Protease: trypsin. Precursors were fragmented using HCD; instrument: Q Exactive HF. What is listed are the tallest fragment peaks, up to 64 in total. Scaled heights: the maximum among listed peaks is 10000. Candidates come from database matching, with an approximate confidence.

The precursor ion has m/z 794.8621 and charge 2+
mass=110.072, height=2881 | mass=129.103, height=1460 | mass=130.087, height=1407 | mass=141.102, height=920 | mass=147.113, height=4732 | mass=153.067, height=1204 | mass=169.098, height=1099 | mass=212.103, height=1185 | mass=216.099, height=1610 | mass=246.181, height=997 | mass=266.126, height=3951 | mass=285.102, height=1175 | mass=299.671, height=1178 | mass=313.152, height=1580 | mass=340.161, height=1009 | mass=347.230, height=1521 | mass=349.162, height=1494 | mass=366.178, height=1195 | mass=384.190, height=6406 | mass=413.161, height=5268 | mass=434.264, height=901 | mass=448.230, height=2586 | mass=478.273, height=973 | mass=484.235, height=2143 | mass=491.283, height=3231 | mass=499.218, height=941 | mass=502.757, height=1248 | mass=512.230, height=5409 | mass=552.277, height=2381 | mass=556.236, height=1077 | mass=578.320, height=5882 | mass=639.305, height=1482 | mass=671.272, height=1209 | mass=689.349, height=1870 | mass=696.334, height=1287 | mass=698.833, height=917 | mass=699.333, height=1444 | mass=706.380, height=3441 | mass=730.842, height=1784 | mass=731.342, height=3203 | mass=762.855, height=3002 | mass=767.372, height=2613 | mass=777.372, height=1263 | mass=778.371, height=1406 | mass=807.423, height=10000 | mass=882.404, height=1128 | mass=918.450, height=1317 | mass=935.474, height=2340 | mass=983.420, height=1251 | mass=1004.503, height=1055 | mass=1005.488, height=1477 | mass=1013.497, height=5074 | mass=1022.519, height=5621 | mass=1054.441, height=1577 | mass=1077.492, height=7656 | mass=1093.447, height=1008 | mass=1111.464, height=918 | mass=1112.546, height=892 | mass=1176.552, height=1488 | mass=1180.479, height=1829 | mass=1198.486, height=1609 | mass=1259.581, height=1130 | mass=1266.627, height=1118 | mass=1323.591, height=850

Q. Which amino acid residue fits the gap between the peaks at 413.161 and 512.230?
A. Taking the difference yields 99.069, in agreement with valine (V), residue mass 99.068.

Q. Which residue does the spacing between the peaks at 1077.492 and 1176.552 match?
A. The two peaks differ by 99.060; this matches valine (V), residue mass 99.068.

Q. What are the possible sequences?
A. AGHM[Oxidation]VPSDQGDM[Oxidation]ALK
Match probability: 0.99

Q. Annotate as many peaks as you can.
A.
147.113 → y1
478.273 → y4
778.371 → y7
1077.492 → y10
1176.552 → y11
1323.591 → y12
730.842 → y13++
266.126 → b3
413.161 → b4
512.230 → b5
1111.464 → b11
556.236 → b11++
129.103 → y1-H2O
130.087 → y1-NH3
1013.497 → y10-CH4SO
698.833 → y13-CH4SO++
349.162 → b4-CH4SO
448.230 → b5-CH4SO
1093.447 → b11-H2O
484.235 → a5
110.072 → Imm-H
699.333 → y13-CH4SO++ isotope